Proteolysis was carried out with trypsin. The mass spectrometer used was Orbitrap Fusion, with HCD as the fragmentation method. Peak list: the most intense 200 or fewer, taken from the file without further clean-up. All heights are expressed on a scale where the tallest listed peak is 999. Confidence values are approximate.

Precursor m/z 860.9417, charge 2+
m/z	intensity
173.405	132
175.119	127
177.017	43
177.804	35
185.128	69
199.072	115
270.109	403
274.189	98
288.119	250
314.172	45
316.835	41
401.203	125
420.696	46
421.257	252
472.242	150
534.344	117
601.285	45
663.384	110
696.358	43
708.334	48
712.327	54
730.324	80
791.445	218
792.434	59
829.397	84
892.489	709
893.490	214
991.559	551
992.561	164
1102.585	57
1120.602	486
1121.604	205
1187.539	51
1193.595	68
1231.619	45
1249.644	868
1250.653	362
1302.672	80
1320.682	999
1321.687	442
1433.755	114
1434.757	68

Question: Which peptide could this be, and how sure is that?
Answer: DTALAEEVTQELFVR
How sure: 99%

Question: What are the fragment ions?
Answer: y1 = 175.119, int(AL) = 185.128, b2-H2O = 199.072, b3-H2O = 270.109, y2 = 274.189, b3 = 288.119, int(LAE) = 314.172, b4 = 401.203, y3 = 421.257, b5 = 472.242, y4 = 534.344, b6 = 601.285, y5 = 663.384, b7 = 730.324, y6 = 791.445, b8 = 829.397, y7 = 892.489, y7 isotope = 893.490, y8 = 991.559, y8 isotope = 992.561, y9-H2O = 1102.585, y9 = 1120.602, y9 isotope = 1121.604, b11 = 1187.539, y10 = 1249.644, y10 isotope = 1250.653, y11-H2O = 1302.672, y11 = 1320.682, y11 isotope = 1321.687, y12 = 1433.755, y12 isotope = 1434.757

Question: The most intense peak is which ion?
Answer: The peak at m/z 1320.682 is y11: the last 11 residues (AEEVTQELFVR), charge 1+.

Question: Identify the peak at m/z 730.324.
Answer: m/z 730.324 is identified as b7, representing the first 7 residues (DTALAEE), charge 1+.